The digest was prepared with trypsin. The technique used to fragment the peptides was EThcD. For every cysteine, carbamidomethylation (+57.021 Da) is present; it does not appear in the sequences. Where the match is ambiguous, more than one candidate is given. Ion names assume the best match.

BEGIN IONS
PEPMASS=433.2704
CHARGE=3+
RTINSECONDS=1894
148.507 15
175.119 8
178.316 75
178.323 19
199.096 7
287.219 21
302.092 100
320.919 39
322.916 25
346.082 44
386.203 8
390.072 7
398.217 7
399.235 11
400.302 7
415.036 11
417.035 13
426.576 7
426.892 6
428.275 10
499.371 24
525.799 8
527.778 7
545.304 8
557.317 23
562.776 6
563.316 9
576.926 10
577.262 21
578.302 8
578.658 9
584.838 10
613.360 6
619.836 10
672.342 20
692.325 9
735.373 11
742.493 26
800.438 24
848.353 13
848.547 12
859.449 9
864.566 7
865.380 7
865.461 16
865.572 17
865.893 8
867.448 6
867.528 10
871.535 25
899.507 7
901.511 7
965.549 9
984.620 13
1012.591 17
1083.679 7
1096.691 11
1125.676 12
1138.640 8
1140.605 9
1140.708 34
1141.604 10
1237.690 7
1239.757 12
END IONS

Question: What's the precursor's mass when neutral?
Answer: 1296.789 Da, obtained as 3 × (m/z − 1.00728).

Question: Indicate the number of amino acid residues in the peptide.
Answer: It contains 11 residues.

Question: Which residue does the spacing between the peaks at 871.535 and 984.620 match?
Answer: Measured gap 113.085 versus residue mass 113.084: a match to leucine or isoleucine (L/I).

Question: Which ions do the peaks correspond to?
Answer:
- 175.119: y1+ +R
- 428.275: z4+
- 557.317: z5+ +E
- 672.342: z6+ +D
- 800.438: z7+ +K
- 899.507: z8+ +V
- 1012.591: z9+ +L
- 1125.676: z10+ +L
- 287.219: c2+ +RL
- 400.302: c3+ +L
- 499.371: c4+ +V
- 742.493: c6+ +KD
- 871.535: c7+ +E
- 984.620: c8+ +I
- 1083.679: c9+ +V
- 1140.708: c10+ +G

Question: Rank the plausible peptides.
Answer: RLLVKDEIVGR 0.99

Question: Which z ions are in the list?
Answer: z4, z5, z6, z7, z8, z9 and z10.

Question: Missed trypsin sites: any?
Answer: Cleavage was missed after R1 and K5, for a total of 2.